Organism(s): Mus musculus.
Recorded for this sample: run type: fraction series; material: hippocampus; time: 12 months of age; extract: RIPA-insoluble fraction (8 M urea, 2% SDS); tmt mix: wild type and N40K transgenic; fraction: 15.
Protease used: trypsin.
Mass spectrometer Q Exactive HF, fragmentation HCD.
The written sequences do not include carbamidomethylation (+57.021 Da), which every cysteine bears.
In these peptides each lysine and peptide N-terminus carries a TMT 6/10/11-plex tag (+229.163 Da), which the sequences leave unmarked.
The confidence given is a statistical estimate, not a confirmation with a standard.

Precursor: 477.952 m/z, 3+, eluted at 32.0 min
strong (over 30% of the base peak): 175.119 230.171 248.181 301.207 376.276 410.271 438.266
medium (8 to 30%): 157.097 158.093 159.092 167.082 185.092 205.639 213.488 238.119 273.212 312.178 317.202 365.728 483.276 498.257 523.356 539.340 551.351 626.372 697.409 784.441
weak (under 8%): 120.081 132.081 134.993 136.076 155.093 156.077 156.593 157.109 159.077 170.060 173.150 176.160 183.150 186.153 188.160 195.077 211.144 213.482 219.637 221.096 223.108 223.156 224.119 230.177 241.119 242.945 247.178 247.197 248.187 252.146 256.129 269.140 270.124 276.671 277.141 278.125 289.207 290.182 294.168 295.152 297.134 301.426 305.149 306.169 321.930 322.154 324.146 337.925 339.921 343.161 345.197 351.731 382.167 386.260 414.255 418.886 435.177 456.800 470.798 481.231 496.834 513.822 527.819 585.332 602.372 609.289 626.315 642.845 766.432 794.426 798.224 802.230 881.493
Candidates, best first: {"AHIPSASYK": "firm"}
Modifications: only the fixed ones
Elemental formula: C60[13C]8H108N14[15N]2O17
Calculated mass: 1430.8287 Da
Matched intensity: 44%
Bonds covered: 8 of 8
Neutral mass: 1430.834 Da
Marked peaks: b2 at 438.266 | cleaved tag at 230.171 | b1 at 301.207 | y1 at 376.276 | a2 at 410.271 | b3 at 551.351 | y2 at 539.340 | y5 at 784.441 | a1 at 273.212 | y3 at 626.372 | y4 at 697.409 | a3 at 523.356 | PSA-H2O internal at 238.119 | immonium Y at 136.076 | b2^2+ at 219.637 | y6 at 881.493 | PSA internal at 256.129 | PSAS internal at 343.161 | y5-H2O at 766.432